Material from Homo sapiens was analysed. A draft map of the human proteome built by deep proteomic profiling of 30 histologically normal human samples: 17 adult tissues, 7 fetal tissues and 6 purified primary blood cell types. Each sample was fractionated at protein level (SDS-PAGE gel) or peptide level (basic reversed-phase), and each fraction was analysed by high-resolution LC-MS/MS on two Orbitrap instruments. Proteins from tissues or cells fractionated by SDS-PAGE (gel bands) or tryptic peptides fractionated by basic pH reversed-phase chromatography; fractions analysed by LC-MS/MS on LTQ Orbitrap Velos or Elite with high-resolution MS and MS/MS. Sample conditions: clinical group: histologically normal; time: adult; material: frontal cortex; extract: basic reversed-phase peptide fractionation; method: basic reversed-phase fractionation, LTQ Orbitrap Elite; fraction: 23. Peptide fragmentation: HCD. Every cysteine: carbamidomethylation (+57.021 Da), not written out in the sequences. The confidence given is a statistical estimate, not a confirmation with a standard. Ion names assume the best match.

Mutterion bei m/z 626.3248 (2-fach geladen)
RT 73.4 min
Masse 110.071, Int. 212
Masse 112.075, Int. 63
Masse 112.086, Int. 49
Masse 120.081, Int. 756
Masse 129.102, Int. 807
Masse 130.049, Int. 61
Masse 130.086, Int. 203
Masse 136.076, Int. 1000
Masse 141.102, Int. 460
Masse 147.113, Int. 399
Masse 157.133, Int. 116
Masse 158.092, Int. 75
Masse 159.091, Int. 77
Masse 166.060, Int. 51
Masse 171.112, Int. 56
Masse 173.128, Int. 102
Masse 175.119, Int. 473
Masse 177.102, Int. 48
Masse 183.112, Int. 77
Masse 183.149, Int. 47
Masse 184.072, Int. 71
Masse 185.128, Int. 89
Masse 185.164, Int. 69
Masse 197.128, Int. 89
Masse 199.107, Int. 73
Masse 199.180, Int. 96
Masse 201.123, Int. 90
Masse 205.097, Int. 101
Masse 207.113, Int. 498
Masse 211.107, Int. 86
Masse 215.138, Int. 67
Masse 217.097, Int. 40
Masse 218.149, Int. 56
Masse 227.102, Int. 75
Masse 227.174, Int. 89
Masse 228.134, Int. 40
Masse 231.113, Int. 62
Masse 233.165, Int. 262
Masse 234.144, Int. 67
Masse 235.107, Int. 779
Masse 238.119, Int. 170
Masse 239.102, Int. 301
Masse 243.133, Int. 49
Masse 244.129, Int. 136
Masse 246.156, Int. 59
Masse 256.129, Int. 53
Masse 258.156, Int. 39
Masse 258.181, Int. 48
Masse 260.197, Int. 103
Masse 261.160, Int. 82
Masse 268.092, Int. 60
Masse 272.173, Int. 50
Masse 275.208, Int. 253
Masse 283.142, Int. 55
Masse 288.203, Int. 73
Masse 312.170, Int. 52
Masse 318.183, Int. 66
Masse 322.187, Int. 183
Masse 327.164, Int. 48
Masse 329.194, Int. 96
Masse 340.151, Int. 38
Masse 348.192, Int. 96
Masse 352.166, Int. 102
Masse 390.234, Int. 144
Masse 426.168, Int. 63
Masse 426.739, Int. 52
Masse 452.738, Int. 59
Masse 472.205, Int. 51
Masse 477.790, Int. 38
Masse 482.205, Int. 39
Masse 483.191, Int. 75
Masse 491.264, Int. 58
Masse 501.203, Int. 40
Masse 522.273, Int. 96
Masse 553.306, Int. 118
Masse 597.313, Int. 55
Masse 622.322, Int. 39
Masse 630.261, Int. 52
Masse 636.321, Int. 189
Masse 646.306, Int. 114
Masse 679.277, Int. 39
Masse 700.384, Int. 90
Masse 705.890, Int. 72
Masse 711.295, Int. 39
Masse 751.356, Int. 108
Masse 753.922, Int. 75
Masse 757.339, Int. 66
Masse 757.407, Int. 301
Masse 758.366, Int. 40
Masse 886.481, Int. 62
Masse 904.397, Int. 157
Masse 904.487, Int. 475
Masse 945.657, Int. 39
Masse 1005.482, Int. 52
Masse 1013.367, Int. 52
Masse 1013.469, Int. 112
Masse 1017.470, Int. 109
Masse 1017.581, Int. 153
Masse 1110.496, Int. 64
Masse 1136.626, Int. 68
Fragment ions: y1 +K = 147.113; y2 +K = 275.208; y3 +D = 390.234; b2 +YA = 235.107; b3 +I = 348.192; y1-H2O = 129.102; y1-NH3 = 130.086; y2-NH3 = 258.181; b2-H2O = 217.097; a2 = 207.113; internal IFG = 318.183; internal FGF = 352.166; internal FYD = 426.168; immonium F = 120.081; immonium Y = 136.076
First choice: YAIFGFYDKK 99%
Formula: C63H86N12O15 | Mass error: +1.2 ppm | Matched intensity: 39% | Bond coverage: 5 of 9 | Residues the ladder does not order: Y1-A2, F4-Y7